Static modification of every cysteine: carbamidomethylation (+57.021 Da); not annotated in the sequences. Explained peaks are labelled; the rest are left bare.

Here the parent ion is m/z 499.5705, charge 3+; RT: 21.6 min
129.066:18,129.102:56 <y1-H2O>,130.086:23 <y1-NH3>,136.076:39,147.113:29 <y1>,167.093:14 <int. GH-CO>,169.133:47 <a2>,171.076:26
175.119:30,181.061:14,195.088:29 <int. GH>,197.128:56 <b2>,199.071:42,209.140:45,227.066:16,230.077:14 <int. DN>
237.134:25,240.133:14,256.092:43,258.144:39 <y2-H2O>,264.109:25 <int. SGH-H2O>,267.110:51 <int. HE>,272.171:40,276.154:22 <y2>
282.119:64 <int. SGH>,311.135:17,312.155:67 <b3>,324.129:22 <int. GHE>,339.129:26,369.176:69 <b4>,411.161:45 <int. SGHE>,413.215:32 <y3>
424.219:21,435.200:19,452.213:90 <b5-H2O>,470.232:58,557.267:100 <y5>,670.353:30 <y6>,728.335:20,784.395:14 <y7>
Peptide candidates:
* (+26)-LGDGTQDNLSGHEK, 90%
Error: -0.4 ppm | Bonds covered: 9 of 13 | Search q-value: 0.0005 | Neutral mass: 1495.690 Da

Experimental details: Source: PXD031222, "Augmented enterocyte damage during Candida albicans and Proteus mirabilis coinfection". The study covers Candida albicans and Proteus mirabilis HI4320. Recorded for this sample: strain: HI4320; medium: KBM cell culture medium; treatment: none (unconditioned medium); time: 5 h. For digestion, trypsin was used. Instrument = Q Exactive HF.